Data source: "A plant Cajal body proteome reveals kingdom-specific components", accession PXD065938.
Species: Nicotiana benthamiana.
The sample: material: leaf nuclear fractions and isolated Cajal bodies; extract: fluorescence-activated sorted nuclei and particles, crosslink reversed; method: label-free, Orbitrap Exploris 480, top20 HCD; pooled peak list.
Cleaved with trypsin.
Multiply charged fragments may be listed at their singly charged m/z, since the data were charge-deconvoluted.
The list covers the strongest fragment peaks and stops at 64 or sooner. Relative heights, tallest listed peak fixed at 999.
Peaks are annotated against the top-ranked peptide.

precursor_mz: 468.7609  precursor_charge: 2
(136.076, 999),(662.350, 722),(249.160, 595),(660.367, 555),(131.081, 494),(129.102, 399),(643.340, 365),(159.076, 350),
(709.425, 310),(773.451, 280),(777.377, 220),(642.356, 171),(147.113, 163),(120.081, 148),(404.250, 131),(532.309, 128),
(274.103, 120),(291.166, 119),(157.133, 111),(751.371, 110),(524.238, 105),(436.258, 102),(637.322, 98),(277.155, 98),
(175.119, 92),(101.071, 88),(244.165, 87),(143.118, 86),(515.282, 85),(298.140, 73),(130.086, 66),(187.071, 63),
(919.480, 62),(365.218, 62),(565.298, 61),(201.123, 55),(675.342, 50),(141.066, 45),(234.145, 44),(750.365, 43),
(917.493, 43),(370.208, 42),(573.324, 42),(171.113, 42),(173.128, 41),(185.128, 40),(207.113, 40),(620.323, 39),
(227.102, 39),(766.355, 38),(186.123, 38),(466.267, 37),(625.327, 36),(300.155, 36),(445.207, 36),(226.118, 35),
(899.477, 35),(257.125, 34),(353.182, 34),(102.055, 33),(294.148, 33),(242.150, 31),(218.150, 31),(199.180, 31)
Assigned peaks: 101.071 imm. Q, 129.102 y1-H2O, 130.086 y1-NH3, 136.076 imm. Y, 143.118 LG-CO internal, 147.113 y1, 171.113 LG internal, 234.145 y2, 242.150 LQ internal, 249.160 a2, 257.125 QQ internal, 277.155 b2, 291.166 y3, 370.208 LQQ internal, 404.250 y4, 515.282 y5-NH3, 532.309 y5, 642.356 y6-H2O, 643.340 y6-NH3, 660.367 y6, 773.451 y7
What it could be:
* YLQQLGSK (99%)
PTMs: none
Monoisotopic mass: 935.5076 Da
Mass error: -0.4 ppm
Bonds covered: 7 of 7
Observed mass: 935.507 Da
Stretches of unproven order: none